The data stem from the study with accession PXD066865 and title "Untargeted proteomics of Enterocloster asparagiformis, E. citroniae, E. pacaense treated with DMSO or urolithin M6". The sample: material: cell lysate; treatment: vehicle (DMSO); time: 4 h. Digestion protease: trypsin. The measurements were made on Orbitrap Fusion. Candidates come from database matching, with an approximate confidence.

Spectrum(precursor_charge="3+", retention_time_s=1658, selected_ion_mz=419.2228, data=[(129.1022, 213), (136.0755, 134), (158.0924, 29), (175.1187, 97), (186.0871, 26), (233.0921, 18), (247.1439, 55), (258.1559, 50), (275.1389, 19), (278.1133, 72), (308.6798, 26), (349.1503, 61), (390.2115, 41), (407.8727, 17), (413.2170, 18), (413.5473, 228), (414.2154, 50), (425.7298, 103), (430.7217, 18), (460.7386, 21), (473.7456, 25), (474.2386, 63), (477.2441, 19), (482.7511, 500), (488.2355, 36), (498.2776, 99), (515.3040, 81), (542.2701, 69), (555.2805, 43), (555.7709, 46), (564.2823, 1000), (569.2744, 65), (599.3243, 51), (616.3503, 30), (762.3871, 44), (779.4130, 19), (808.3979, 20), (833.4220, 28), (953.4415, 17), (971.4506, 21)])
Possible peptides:
- KYNAYTPSRR (near certain, 99%)
Mods: none
Monoisotopic mass: 1254.6469 Da
Intensity explained: 83%
Bond coverage: 7 of 9
Measured neutral mass: 1254.647 Da
Order not shown by the fragments: P7-R9
Peaks accounted for:
ion	m/z
y1 +R	175.12
y4 +PSR	515.30
y4++	258.16
y5 +T	616.35
y5++	308.68
y6 +Y	779.41
y6++	390.21
y7++ +A	425.73
y8++ +N	482.75
y9++ +Y	564.28
b4	477.24
y1-NH3	158.09
y4-NH3	498.28
y5-NH3	599.32
y6-NH3	762.39
y7-NH3	833.42
y8-H2O++	473.75
y8-NH3++	474.24
y9-H2O++	555.28
y9-NH3++	555.77
b2-NH3	275.14
parent-H2O+++	413.22
parent-NH3+++	413.55
int NA	186.09
int YN	278.11
int YNA	349.15
Y immonium	136.08